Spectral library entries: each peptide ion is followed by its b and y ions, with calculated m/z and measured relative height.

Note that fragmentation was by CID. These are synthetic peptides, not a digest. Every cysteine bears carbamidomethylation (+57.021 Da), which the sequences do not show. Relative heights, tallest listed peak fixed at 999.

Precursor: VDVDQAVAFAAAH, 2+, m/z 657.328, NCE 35
215.103 50 b2
227.114 40 y2
298.151 130 y3
314.171 60 b3
343.685 40 y7 2+
369.188 250 y4
429.198 160 b4
443.233 50 y9 2+
500.746 30 y10 2+
516.257 470 y5
550.280 210 y11 2+
557.257 170 b5
587.294 999 y6
607.794 60 y12 2+
628.294 480 b6
686.362 629 y7
727.362 390 b7
757.399 539 y8
798.399 250 b8
885.458 210 y9
945.468 220 b9
1000.485 340 y10
1016.505 170 b10
1087.542 50 b11
1099.553 130 y11
1158.579 30 b12
1214.580 20 y12

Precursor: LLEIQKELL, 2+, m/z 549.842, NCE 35
227.175 320 b2
245.186 140 y2
315.695 10 y5 2+
356.218 300 b3
363.231 10 b6 2+
372.237 10 y6 2+
374.229 20 y3
427.753 310 b7 2+
436.758 20 y7 2+
469.302 180 b4
484.295 999 b8 2+
493.300 70 y8 2+
502.324 250 y4
597.361 200 b5
630.382 330 y5
725.456 80 b6
743.466 370 y6
854.498 629 b7
872.509 779 y7
967.582 599 b8
985.593 30 y8

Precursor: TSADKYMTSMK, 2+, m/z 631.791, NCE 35
189.087 60 b2
260.124 30 b3
278.153 70 y2
365.185 150 y3
375.151 220 b4
399.179 10 b7 2+
444.720 130 y7 2+
449.702 10 b8 2+
466.233 250 y4
493.218 40 b9 2+
502.233 130 y8 2+
503.246 120 b5
537.752 999 y9 2+
558.739 10 b10 2+
581.268 569 y10 2+
597.273 350 y5
666.309 150 b6
760.337 939 y6
797.350 150 b7
888.432 529 y7
898.398 110 b8
985.430 180 b9
1003.459 340 y8
1074.496 310 y9
1116.470 210 b10
1161.528 20 y10

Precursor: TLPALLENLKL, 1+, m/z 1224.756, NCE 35
487.324 110 y4
496.313 90 b5
609.397 70 b6
616.366 130 y5
729.451 100 y6
738.440 50 b7
842.535 90 y7
852.483 160 b8
913.572 50 y8
965.567 819 b9
1010.624 999 y9
1093.662 110 b10

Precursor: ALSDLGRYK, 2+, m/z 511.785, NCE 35
185.128 150 b2
272.160 50 b3
310.176 50 y2
318.695 140 y5 2+
376.208 50 y6 2+
387.187 180 b4
419.725 999 y7 2+
438.732 20 b8 2+
466.277 30 y3
476.267 260 y8 2+
500.271 50 b5
523.299 380 y4
636.383 430 y5
713.394 80 b7
751.410 180 y6
838.442 659 y7
876.457 100 b8

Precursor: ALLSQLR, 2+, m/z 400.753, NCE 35
175.119 110 y1
185.128 440 b2
288.203 140 y2
298.213 210 b3
308.692 160 y5 2+
365.235 40 y6 2+
385.245 40 b4
416.262 70 y3
503.294 430 y4
513.303 60 b5
616.378 999 y5
626.387 40 b6

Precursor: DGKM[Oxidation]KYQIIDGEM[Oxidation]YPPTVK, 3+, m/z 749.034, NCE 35
246.181 49 y2
301.151 49 b3
426.220 97 y7 2+
434.205 49 b7 2+
444.282 146 y4
448.186 73 b4
490.747 292 b8 2+
519.252 97 y9 2+
541.334 999 y5
547.289 439 b9 2+
576.281 171 b5
604.803 706 b10 2+
633.313 390 b11 2+
689.850 219 y12 2+
697.835 146 b12 2+
704.398 512 y6
739.344 390 b6
771.352 171 b13 2+
835.411 122 y14 2+
851.433 390 y7
852.884 560 b14 2+
867.403 97 b7
899.458 97 y15 2+
901.410 171 b15 2+
972.976 219 y16 2+
980.487 292 b8
1000.461 292 b17 2+
1037.497 633 y9
1049.995 365 b18 2+
1093.571 171 b9
1152.524 706 y10
1208.598 73 b10
1265.620 146 b11
1378.692 24 y12

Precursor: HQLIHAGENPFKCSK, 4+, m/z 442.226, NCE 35
147.113 10 y1
234.145 20 y2
266.125 100 b2
296.156 10 b8 3+
315.180 430 b5 2+
350.698 60 b6 2+
356.171 20 y9 3+
366.521 20 b10 3+
379.209 160 b3
379.850 40 y10 3+
383.699 200 y6 2+
394.175 200 y3
415.544 20 b11 3+
425.536 470 y11 3+
463.231 20 y12 3+
492.293 400 b4
500.752 999 b9 2+
505.242 80 y8 2+
511.586 40 b13 3+
522.270 230 y4
533.753 250 y9 2+
540.596 90 b14 3+
543.612 120 y14 3+
549.278 80 b10 2+
569.271 669 y10 2+
622.812 40 b11 2+
629.352 60 b5
637.801 120 y11 2+
669.339 50 y5
686.860 20 b12 2+
694.343 20 y12 2+
700.389 20 b6
766.392 70 y6
766.875 30 b13 2+
880.435 10 y7
1009.477 10 y8

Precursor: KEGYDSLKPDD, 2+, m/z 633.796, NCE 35
249.072 40 y2
258.145 30 b2
346.124 749 y3
461.237 20 b8 2+
474.219 130 y4
478.230 30 b4
509.764 70 b9 2+
567.277 549 b10 2+
587.304 30 y5
593.257 250 b5
674.336 210 y6
680.289 30 b6
789.362 80 y7
793.373 330 b7
921.468 999 b8
952.426 20 y8
1009.447 210 y9
1138.490 230 y10

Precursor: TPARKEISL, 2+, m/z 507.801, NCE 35
199.108 67 b2
219.134 300 y2
332.218 33 y3
342.195 67 b6 2+
398.737 733 b7 2+
408.751 166 y7 2+
426.246 67 b4
442.253 999 b8 2+
457.277 433 y8 2+
554.341 166 b5
589.356 67 y5
683.383 233 b6
745.457 33 y6
796.468 466 b7
816.494 133 y7
883.500 33 b8

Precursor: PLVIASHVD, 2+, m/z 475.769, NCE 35
211.144 440 b2
229.106 40 y4 2+
233.113 60 y2
264.624 20 y5 2+
310.213 360 b3
359.716 350 b7 2+
370.172 70 y3
370.701 30 y7 2+
409.250 609 b8 2+
423.297 250 b4
427.243 60 y8 2+
457.204 599 y4
494.334 120 b5
528.241 290 y5
581.366 40 b6
641.325 799 y6
718.425 160 b7
740.394 999 y7
817.493 60 b8
853.478 90 y8

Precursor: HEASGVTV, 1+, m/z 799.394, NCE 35
267.109 70 b2
338.146 60 b3
425.178 40 b4
482.199 70 b5
533.293 90 y6
581.268 999 b6
662.336 30 y7
682.315 380 b7